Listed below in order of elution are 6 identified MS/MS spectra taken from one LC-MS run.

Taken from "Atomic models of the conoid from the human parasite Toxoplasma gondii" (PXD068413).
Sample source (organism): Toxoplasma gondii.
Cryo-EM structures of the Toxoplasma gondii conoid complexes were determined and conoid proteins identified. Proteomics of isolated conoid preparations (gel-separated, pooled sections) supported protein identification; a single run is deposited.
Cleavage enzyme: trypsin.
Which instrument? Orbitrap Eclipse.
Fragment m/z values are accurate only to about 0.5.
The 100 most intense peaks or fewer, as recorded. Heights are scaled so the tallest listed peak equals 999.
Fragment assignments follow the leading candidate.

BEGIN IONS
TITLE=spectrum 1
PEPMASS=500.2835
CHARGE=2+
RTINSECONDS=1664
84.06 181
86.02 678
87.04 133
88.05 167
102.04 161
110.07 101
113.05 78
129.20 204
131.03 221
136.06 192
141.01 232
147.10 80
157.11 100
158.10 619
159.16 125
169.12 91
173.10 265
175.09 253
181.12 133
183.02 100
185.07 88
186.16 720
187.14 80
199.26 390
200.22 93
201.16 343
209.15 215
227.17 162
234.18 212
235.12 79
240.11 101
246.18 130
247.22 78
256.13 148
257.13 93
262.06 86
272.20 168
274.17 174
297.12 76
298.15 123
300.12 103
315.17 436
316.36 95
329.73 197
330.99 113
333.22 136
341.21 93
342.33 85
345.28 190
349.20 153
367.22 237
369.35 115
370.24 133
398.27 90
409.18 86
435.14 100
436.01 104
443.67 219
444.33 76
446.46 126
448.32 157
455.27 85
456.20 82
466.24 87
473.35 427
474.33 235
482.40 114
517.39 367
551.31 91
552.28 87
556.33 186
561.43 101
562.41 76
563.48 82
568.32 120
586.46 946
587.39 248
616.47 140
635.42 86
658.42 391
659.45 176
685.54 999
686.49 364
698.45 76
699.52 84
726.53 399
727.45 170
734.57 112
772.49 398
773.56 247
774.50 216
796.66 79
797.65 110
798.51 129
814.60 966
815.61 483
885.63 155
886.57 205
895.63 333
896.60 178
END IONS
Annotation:
175.09	y1 +R
274.17	y2 +V
345.28	y3 +A
473.35	y4 +Q
586.46	y5 +L
685.54	y6 +V
814.60	y7 +E
885.63	y8 +A
186.16	b2 +NA
315.17	b3 +E
726.53	b7
796.66	y7-H2O
169.12	b2-NH3
297.12	b3-H2O
298.15	b3-NH3
158.10	a2
698.45	a7
86.02	imm L/I
587.39	y5 iso1
686.49	y6 iso1
727.45	b7 iso1
815.61	y7 iso1
Top candidate: NAEVLQAVR (99%)

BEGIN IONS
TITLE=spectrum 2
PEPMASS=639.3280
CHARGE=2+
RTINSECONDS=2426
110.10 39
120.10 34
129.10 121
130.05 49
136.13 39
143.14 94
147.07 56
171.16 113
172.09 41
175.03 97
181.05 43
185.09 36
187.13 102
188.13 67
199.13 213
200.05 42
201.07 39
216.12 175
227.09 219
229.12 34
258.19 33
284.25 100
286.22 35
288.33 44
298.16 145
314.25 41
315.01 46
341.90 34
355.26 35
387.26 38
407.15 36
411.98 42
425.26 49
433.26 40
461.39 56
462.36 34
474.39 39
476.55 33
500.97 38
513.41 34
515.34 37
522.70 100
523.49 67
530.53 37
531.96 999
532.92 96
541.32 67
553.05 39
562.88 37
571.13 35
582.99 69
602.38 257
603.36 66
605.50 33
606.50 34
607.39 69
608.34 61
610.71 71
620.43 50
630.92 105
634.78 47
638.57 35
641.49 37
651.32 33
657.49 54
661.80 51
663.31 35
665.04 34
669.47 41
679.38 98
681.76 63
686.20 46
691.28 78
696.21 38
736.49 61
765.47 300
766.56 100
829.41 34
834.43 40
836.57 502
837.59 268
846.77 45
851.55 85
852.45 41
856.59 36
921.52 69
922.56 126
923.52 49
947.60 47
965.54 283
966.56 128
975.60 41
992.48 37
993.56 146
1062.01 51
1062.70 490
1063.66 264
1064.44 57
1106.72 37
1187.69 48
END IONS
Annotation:
175.03	y1 +R
288.33	y2 +L
387.26	y3 +V
515.34	y4 +Q
602.38	y5 +S
765.47	y6 +Y
836.57	y7 +A
965.54	y8 +E
1062.70	y9 +P
531.96	y9 2+
216.12	b2 +TN
947.60	y8-H2O
199.13	b2-NH3
425.26	b4-NH3
136.13	imm Y
603.36	y5 iso1
766.56	y6 iso1
837.59	y7 iso1
966.56	y8 iso1
1063.66	y9 iso1
Top candidate: TNPEAYSQVLR (99%)

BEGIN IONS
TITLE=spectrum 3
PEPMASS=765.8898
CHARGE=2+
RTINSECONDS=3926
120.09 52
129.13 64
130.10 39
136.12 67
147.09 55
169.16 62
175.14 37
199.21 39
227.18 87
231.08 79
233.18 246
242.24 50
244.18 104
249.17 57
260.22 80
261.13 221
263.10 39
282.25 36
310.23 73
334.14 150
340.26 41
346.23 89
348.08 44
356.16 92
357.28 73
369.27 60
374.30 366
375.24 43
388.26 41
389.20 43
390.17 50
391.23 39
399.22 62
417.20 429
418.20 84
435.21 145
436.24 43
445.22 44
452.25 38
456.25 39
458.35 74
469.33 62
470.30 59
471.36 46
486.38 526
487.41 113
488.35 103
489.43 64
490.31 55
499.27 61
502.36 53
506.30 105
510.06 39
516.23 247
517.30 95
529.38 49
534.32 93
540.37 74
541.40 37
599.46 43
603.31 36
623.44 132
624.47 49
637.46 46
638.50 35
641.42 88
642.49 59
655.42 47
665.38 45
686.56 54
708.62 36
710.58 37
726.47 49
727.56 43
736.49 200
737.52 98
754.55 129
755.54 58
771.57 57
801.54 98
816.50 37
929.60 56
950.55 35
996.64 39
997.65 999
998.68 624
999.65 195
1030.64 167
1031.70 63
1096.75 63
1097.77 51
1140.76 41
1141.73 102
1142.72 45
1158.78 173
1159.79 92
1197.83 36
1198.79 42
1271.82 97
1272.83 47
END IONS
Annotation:
147.09	y1 +K
244.18	y2 +P
458.35	y4 +TL
529.38	y5 +A
771.57	y7 +EL
997.65	y9 +PE
1096.75	y10 +V
1197.83	y11 +T
334.14	b3 +ADM(+15.99)
435.21	b4 +T
534.32	b5 +V
129.13	y1-H2O
227.18	y2-NH3
340.26	y3-NH3
754.55	y7-NH3
169.16	b2-H2O
417.20	b4-H2O
516.23	b5-H2O
506.30	a5
603.31	a6
418.20	b4-H2O iso1
436.24	b4 iso1
517.30	b5-H2O iso1
755.54	y7-NH3 iso1
998.68	y9 iso1
1097.77	y10 iso1
Top candidate: ADM(+15.99)TVPEELATLPK (99%)

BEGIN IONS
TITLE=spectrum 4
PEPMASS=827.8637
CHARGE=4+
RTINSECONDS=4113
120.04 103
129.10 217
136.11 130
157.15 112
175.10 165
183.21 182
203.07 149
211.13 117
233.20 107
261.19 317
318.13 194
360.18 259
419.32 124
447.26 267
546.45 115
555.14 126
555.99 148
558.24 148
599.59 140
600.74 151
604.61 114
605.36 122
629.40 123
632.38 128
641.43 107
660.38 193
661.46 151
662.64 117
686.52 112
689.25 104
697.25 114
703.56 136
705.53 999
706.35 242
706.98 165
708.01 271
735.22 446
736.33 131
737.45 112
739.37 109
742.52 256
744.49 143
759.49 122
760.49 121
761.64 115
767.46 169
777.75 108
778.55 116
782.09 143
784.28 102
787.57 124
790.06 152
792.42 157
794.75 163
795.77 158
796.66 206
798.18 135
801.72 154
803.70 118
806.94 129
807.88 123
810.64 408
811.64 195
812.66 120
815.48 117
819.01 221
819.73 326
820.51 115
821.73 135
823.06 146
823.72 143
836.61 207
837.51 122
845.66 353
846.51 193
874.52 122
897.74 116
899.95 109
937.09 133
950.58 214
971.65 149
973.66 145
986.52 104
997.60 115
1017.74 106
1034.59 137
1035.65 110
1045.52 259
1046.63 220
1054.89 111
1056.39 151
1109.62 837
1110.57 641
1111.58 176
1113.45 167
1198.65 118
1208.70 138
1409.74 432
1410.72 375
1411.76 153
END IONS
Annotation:
660.38	y5
759.49	y6 +V
1034.59	y8 +C(+57.02)D
1409.74	y11 +PDY
705.53	y11 2+
810.64	y13 2+ +PL
203.07	b2 +SD
318.13	b3 +D
447.26	b4 +E
792.42	b7 +ETD
708.01	b12 2+
845.66	b14 2+ +FQ
950.58	b16 2+ +PL
175.10	a2
874.52	y7 or y14 2+
823.72	precursor-H2O 4+
120.04	imm F
136.11	imm Y
1035.65	y8 iso1
1410.72	y11 iso1
Top candidate: SDDEETDEKHLDFQPLPDYC(+57.02)DVHQFTK (99%)

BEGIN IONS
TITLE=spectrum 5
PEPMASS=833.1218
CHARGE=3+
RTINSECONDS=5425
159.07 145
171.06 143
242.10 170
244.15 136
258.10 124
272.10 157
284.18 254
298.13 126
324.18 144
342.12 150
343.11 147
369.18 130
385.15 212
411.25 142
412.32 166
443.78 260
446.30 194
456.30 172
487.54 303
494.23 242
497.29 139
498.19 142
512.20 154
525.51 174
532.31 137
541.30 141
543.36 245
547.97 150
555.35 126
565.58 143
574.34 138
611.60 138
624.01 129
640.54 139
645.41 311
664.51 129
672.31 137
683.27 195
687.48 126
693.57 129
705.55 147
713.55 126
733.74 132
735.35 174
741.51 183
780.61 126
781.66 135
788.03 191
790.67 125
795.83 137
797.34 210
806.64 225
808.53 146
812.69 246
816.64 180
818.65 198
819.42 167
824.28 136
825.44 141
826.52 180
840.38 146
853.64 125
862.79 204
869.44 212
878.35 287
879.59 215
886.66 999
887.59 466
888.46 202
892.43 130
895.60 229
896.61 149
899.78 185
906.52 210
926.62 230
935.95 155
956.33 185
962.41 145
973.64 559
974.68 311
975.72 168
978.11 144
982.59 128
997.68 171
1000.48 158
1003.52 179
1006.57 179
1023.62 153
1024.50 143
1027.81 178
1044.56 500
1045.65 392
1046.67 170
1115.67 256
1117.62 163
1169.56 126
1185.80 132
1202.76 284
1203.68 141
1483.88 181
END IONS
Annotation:
446.30	y4
886.66	y8
973.64	y9 +S
487.54	y9 2+
1044.56	y10 +A
1115.67	y11 +A
1202.76	y12 +S
1483.88	y15 +PAL
978.11	y20 2+
171.06	b2 +GL
284.18	b3 +L
456.30	b5 +AT
543.36	b6 +S
806.64	b18 2+
887.59	y8 iso1
974.68	y9 iso1
1045.65	y10 iso1
1203.68	y12 iso1
Top candidate: GLLATSSPSLSPALSAASPETLSALR (90%)

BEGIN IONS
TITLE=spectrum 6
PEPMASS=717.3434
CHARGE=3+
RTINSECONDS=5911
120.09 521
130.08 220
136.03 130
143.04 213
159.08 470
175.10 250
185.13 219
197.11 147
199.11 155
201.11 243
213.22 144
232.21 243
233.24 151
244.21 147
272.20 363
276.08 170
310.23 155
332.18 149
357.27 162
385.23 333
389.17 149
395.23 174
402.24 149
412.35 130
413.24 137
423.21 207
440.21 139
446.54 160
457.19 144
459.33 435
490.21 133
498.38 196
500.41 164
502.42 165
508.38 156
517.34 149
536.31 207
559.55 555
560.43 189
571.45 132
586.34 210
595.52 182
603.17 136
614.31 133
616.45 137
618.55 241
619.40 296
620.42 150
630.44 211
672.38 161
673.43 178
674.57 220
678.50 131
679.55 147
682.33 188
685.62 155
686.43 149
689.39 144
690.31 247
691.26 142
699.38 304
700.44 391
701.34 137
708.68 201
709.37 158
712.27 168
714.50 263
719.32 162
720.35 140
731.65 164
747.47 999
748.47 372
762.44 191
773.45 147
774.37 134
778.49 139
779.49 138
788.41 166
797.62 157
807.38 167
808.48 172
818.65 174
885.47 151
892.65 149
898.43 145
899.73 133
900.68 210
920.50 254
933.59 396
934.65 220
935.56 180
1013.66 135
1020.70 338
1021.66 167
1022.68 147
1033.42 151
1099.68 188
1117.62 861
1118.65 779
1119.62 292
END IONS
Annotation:
175.10	y1 +R
232.21	y2 +G
459.33	y4 +QV
619.40	y5 +C(+57.02)
747.47	y7 +GA
933.59	y8 +W
1020.70	y9 +S
1117.62	y10 +P
559.55	y10 2+
689.39	y12 2+ +FL
272.20	b3 +AAE
385.23	b4 +L
498.38	b5 +I
773.45	b7 +DC(+57.02)
920.50	b8 +F
517.34	b9 2+ +L
672.38	y6-H2O
673.43	y6-NH3
244.21	a3
120.09	imm F
159.08	imm W
620.42	y5 iso1
748.47	y7 iso1
934.65	y8 iso1
1021.66	y9 iso1
Top candidate: AAELIDC(+57.02)FLPSWGAC(+57.02)QVGR (99%)